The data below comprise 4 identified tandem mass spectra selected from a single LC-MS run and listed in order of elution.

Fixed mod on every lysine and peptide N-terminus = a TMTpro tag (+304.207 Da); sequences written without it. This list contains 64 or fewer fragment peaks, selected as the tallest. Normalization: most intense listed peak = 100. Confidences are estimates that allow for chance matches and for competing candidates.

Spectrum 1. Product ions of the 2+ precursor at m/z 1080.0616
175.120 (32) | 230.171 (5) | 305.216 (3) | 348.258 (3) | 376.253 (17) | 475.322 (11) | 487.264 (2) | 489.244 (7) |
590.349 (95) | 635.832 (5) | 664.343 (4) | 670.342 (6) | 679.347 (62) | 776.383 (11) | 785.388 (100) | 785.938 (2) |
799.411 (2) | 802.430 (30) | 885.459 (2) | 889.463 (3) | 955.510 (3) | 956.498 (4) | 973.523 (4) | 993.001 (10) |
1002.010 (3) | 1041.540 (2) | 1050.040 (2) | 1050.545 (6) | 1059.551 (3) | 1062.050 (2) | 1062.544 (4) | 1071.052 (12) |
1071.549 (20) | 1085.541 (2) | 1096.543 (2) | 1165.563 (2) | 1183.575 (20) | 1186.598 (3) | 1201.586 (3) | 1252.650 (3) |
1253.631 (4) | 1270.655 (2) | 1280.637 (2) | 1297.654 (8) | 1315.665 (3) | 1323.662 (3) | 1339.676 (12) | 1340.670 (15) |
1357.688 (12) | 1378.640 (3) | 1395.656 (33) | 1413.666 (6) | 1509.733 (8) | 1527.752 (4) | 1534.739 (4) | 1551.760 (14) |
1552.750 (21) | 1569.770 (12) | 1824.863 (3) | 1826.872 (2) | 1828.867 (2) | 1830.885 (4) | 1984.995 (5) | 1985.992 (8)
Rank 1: AVDPDSPAEASGLRAQDR
ID confidence: fairly high
Other possibilities: none
What each peak is: 785.388 -> y15++ | 590.349 -> b3 | 679.347 -> y13++ | 175.120 -> y1 | 802.430 -> b5 | 1552.750 -> y15-NH3 | 1071.549 -> precursor-NH3++ | 376.253 -> b1 | 1340.670 -> y13-NH3 | 1551.760 -> y15-H2O | 1569.770 -> y15 | 1339.676 -> y13-H2O | 1357.688 -> y13 | 1071.052 -> precursor-H2O++ | 776.383 -> y15-H2O++ | 475.322 -> b2 | 993.001 -> b17++ | 1985.992 -> b17 isotope | 489.244 -> y4 | 670.342 -> y13-H2O++ | 635.832 -> y12++ | 1984.995 -> b17 | 956.498 -> y9-NH3 | 1253.631 -> y12-NH3 | 973.523 -> y9 | 955.510 -> y9-H2O | 889.463 -> b6 | 1252.650 -> y12-H2O | 305.216 -> whole tag | 348.258 -> a1 | 1186.598 -> b9 | 885.459 -> y8-NH3 | 487.264 -> y9++ | 1270.655 -> y12 | 1085.541 -> y10-NH3

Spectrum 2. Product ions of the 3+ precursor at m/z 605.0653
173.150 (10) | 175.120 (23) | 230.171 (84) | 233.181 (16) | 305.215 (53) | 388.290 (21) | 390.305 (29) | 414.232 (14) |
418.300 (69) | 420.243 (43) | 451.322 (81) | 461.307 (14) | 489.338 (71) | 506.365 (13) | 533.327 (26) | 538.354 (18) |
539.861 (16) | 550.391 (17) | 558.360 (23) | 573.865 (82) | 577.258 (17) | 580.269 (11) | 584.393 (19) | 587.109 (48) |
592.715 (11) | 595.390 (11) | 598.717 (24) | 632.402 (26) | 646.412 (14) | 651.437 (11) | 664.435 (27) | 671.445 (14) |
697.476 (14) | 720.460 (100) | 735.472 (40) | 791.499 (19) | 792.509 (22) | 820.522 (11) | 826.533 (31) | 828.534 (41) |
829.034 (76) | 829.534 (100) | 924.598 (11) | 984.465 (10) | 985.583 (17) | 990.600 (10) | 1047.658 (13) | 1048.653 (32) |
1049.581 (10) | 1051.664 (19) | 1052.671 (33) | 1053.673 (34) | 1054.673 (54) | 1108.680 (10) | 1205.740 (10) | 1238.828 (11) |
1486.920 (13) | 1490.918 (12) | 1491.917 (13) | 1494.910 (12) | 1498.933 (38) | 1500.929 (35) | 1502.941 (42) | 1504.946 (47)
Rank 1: DLLKANVK
ID confidence: high
Other possibilities: none
What each peak is: 451.322 -> y1 | 305.215 -> whole tag | 420.243 -> b1 | 735.472 -> y4 | 664.435 -> y3 | 533.327 -> b2 | 632.402 -> b6++ | 584.393 -> y5++ | 550.391 -> y2 | 539.861 -> b4++ | 646.412 -> b3 | 697.476 -> y7++

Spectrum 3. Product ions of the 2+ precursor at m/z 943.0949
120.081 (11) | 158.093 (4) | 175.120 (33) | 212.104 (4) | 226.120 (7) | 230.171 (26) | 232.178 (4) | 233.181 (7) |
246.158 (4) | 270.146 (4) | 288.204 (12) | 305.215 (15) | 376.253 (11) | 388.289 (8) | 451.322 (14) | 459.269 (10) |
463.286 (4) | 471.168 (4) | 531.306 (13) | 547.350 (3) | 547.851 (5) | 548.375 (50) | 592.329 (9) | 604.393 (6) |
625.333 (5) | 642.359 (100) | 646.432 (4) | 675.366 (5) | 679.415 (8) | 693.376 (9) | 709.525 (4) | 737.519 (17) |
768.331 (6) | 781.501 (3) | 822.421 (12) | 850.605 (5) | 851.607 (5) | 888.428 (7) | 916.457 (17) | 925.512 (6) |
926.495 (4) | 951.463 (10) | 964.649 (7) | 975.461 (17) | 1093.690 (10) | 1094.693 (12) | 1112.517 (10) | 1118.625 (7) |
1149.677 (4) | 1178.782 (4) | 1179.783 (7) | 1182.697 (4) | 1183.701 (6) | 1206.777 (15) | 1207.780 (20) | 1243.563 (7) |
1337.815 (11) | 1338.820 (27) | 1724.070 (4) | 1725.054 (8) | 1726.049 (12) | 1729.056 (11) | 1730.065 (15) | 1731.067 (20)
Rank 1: KINELMPK
ID confidence: high
Other possibilities: none
What each peak is: 548.375 -> y2 | 1207.780 -> b5 isotope | 737.519 -> b1 | 305.215 -> whole tag | 1206.777 -> b5 | 451.322 -> y1 | 1094.693 -> b4 isotope | 1337.815 -> b6 | 1093.690 -> b4 | 679.415 -> y3 | 964.649 -> b3 | 851.607 -> b2 isotope | 850.605 -> b2 | 709.525 -> a1 | 1178.782 -> a5 | 547.350 -> b4++

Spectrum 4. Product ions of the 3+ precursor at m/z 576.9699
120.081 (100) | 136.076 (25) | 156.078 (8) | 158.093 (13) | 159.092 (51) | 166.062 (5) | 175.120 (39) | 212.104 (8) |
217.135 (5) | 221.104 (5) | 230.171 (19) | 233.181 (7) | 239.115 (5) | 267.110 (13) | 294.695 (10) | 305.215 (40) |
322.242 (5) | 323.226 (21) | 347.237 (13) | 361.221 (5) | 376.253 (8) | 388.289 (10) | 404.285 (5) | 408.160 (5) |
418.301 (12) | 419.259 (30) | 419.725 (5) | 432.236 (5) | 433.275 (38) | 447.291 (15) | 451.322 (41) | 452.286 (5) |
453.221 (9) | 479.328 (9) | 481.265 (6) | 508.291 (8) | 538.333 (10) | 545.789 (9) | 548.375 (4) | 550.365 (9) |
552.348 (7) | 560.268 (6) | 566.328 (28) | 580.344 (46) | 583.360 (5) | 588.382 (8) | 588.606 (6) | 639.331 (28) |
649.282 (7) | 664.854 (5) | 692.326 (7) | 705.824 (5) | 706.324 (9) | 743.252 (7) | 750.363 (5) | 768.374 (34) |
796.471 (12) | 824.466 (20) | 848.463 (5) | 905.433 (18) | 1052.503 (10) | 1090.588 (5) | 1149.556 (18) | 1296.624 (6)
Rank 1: QFPFHEMFVSR
ID confidence: high
Other possibilities: none
What each peak is: 120.081 -> imm(F) | 580.344 -> b2 | 305.215 -> whole tag | 175.120 -> y1 | 433.275 -> b1 | 768.374 -> y6 | 639.331 -> y5 | 824.466 -> b4 | 905.433 -> y7 | 1149.556 -> y9 | 158.093 -> y1-NH3 | 267.110 -> int(HE) | 796.471 -> a4 | 1052.503 -> y8 | 453.221 -> y7++ | 545.789 -> b6++ | 508.291 -> y4 | 552.348 -> a2 | 1296.624 -> y10 | 481.265 -> b5++ | 239.115 -> int(HE-CO) | 361.221 -> y3 | 750.363 -> y6-H2O | 408.160 -> int(EMF)

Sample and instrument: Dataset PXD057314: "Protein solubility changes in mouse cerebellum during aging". The sample was taken from Mus musculus. Conditions of this sample: run type: fraction series; material: cerebellum; fraction: 30. The proteins were cleaved with trypsin. Fragmentation by HCD; spectra measured on Orbitrap Exploris 480.